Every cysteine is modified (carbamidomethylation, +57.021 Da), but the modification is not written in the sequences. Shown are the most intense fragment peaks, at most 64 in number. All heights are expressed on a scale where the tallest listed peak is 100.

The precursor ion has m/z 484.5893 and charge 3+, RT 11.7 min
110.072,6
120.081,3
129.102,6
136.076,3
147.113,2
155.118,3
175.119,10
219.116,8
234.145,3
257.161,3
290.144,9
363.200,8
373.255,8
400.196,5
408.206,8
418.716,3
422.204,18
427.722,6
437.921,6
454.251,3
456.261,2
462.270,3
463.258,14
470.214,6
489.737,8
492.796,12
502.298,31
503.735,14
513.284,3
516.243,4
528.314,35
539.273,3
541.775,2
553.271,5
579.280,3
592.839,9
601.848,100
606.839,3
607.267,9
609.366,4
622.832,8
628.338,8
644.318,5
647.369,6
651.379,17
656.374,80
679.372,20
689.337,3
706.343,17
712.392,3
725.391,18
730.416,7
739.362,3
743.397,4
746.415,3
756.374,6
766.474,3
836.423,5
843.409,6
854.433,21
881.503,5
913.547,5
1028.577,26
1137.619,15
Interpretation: HANFHVHYVISK
Est. probability: 90%
Lower-ranked matches: n/a
Chemical formula: C68H98N20O16
Mass error: -0.6 ppm
Measured neutral mass: 1450.746 Da
Order not fixed by the main ion series: H1-F4
Fragment ions:
110.072: H immonium
120.081: F immonium
129.102: y(1)-H2O
136.076: Y immonium
147.113: y(1)
234.145: y(2)
422.204: b(7)^2
470.214: b(4)
503.735: b(8)^2
553.271: b(9)^2
579.280: a(5)
607.267: b(5)
609.366: y(5)
644.318: b(11)-H2O^2
706.343: b(6)
746.415: y(6)
843.409: b(7)

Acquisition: This sample is of Polytomella sp. SAG 198.80 origin. Recorded for this sample: strain: SAG 198.80; material: cells; medium: HAP medium with acetate (1 gC/L); time: exponential growth phase. Proteolysis: trypsin. For these measurements the instrument was Q Exactive HF.